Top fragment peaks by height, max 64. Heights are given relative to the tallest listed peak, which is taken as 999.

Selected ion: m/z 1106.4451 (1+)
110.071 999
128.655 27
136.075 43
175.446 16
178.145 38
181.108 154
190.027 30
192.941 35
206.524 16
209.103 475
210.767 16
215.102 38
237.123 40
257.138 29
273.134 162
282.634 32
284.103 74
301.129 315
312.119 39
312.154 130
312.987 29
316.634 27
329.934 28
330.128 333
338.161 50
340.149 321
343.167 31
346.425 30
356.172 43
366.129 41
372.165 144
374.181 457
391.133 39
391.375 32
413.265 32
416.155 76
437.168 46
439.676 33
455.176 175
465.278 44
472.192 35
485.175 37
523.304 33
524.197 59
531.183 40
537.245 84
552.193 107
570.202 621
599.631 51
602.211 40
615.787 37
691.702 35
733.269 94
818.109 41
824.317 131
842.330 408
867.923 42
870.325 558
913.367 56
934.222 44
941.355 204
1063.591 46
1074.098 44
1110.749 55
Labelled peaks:
237.12	y2 +AF
374.18	y3 +H
537.25	y4 +Y
340.15	b3 +[Gln->pyro-Glu]-QEV
455.18	b4 +D
570.20	b5 +D
733.27	b6 +Y
870.33	b7 +H
941.36	b8 +A
356.17	y3-H2O
437.17	b4-H2O
552.19	b5-H2O
312.15	a3
842.33	a7
913.37	a8
181.11	internal-HA-CO
209.10	internal-HA
215.10	internal-VD
273.13	internal-YH-CO
301.13	internal-YH
330.13	internal-VDD
372.17	internal-YHA
416.16	internal-DYH
531.18	internal-DDYH
110.07	imm H
136.08	imm Y
Sequences that fit:
1. [Gln->pyro-Glu]-QEVDDYHAF: 99%
Modified residues: cyclisation to pyroglutamate on the N-terminus | Molecular formula: C50H63N11O18 | Mass error: +2.3 ppm | Matched intensity: 80% | Bonds covered: 6 of 8 | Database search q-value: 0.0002 | Source protein: UDP-glucose:glycoprotein glucosyltransferase 1 (UGGT1, Q9NYU2) | Position in protein: 560-568 | Neutral mass: 1105.438 Da | Residues whose order the peaks leave open: Q1-V3

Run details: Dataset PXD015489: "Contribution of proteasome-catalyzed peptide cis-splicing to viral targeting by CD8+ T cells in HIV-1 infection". Species sampled: Homo sapiens. Sample conditions: strain: C8166; material: T cell line cells; treatment: HIV-1 IIIB infection; extract: HLA class I-bound peptides (W6/32 immunoprecipitation). These are peptides measured without any protease digest. Mass spectrometer used: Orbitrap Fusion Lumos.